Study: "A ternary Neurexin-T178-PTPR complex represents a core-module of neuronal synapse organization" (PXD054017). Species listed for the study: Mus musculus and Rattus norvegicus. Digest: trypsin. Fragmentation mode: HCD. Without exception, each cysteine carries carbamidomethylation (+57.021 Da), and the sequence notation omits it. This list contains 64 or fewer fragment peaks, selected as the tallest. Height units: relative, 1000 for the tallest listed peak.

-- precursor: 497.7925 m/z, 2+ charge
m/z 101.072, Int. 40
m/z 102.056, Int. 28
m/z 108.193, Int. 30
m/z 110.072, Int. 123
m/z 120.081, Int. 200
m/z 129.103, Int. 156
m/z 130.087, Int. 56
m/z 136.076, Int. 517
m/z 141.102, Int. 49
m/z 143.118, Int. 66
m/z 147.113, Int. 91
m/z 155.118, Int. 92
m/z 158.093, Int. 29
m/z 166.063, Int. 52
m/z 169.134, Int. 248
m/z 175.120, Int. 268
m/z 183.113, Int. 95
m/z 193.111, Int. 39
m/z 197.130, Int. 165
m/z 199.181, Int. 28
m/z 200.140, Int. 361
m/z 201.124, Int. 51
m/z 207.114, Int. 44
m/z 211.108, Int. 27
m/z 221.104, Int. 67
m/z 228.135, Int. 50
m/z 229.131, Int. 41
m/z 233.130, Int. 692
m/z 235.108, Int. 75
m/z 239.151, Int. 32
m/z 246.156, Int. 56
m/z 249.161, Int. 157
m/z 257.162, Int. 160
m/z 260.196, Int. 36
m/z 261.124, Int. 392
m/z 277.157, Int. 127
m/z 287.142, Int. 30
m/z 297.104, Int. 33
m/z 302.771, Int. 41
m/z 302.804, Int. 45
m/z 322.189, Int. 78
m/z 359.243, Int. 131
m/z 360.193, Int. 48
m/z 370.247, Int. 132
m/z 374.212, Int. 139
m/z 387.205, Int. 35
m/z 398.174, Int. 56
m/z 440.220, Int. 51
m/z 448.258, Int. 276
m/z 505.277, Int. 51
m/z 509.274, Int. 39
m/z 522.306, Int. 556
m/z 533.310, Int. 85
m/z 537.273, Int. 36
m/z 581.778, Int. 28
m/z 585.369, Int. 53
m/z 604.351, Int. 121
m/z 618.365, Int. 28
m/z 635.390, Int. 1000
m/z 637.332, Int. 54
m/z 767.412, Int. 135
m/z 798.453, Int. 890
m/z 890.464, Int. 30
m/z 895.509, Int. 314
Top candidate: VPYLYIAR (confident)
Elemental formula: C49H75N11O11
Calculated monoisotopic mass: 993.5648 Da
Mass error: +5.7 ppm
Backbone bonds with an ion: 7 of 7
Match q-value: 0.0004
Residues the ladder does not order: none
Explained peaks:
y1 +R 175.120
y2 +A 246.156
y3 +I 359.243
y4 +Y 522.306
y5 +L 635.390
y6 +Y 798.453
y7 +P 895.509
y7²⁺ 448.258
b2 +VP 197.130
b3 +Y 360.193
y1-NH3 158.093
y2-NH3 229.131
y4-NH3 505.277
y5-NH3 618.365
a2 169.134
PY-CO internal 233.130
YL-CO internal 249.161
PY internal 261.124
YL internal 277.157
PYL internal 374.212
YLY internal 440.220
PYLY internal 537.273
imm Y 136.076